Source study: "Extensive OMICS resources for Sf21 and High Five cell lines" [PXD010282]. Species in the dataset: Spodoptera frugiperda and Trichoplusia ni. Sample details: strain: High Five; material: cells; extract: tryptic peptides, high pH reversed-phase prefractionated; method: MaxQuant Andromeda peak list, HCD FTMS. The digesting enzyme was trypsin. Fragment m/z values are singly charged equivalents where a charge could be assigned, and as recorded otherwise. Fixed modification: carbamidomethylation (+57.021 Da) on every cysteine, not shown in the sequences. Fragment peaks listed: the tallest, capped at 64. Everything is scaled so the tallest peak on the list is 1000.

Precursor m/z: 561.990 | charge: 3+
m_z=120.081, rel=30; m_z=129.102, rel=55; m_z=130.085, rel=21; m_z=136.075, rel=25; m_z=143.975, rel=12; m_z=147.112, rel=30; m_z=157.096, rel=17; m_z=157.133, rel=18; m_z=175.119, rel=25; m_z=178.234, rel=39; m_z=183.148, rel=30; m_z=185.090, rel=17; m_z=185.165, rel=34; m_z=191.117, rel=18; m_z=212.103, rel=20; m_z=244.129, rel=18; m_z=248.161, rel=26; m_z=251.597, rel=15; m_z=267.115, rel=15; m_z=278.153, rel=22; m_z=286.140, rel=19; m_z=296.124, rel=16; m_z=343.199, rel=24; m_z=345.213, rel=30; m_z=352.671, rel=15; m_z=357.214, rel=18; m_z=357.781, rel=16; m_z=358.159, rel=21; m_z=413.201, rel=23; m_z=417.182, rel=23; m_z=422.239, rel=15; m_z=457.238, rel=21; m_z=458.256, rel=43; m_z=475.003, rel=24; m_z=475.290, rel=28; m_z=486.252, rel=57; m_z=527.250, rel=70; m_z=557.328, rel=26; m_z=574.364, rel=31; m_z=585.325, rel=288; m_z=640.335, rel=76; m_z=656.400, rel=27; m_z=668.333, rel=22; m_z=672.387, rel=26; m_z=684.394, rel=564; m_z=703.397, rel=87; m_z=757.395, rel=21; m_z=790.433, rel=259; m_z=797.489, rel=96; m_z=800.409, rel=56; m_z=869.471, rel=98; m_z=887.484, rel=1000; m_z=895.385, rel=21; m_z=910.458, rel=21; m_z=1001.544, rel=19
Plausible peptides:
#1 KDIEVVLPSEVNITK | 99%
PTMs: none
Formula: C75H130N18O25
Share of listed intensity explained: 82%
Cleavages seen: 12 of 14
Protein match: Nesprin-1-like isoform X1 (LOC113497210, A0A7E5VVT2)
Order not fixed by the main ion series: K1-D2, N12-I13
Fragment annotation:
mz,ion
129.102,y1-18
130.085,y1-17
147.112,y1
157.096,internal PS-28
185.090,internal PS
244.129,b2
248.161,y2
343.199,y6-18^2
357.214,b3
358.159,internal DIE
413.201,internal PSEV
458.256,y4-17
475.290,y4
486.252,b4
527.250,internal PSEVN
557.328,y5-17
574.364,y5
585.325,b5
640.335,internal PSEVNI
656.400,a6
684.394,b6
703.397,y6
790.433,y7
797.489,b7
869.471,y8-18
887.484,y8